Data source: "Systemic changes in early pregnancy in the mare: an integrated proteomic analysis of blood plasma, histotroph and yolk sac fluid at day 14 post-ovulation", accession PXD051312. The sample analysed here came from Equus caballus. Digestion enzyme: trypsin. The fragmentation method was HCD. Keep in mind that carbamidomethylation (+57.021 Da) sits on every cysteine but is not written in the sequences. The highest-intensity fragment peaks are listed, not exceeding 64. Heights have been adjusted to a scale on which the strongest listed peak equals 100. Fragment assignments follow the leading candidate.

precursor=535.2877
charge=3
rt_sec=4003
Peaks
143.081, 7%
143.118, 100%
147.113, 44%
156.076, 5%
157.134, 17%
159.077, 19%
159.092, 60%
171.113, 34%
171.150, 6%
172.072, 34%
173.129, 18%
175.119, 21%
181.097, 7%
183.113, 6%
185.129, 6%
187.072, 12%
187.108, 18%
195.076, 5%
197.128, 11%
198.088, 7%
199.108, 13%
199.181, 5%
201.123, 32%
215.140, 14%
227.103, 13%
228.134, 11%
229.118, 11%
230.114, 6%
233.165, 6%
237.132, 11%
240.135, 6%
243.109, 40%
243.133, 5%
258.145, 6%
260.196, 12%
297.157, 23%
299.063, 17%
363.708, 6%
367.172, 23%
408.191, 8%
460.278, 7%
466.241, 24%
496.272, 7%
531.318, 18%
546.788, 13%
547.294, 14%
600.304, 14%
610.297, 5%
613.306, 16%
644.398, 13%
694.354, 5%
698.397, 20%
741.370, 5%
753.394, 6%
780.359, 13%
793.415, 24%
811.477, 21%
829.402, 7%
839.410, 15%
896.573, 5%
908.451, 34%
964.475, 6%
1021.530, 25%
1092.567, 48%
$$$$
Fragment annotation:
y(1): 147.113
y(6): 793.415
y(7): 908.451
y(8): 1021.530
y(9): 1092.567
y(9) 2+: 546.788
b(2): 171.113
b(3): 228.134
y(2)-H2O: 258.145
a(2): 143.118
int. GNA: 243.109
y(9) 2+ isotope: 547.294
Best match: GLGNAVALDFDRVEK
ID confidence: 0.99
Chemical formula: C70H114N20O23
Calculated mass: 1602.8366 Da
Mass error: +2.9 ppm
Bond coverage: 7 of 14
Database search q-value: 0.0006
Measured neutral mass: 1602.841 Da
Peptide ends: one end was not made by the enzyme
Residues whose order the peaks leave open: G1-L2, N4-V6, F10-E14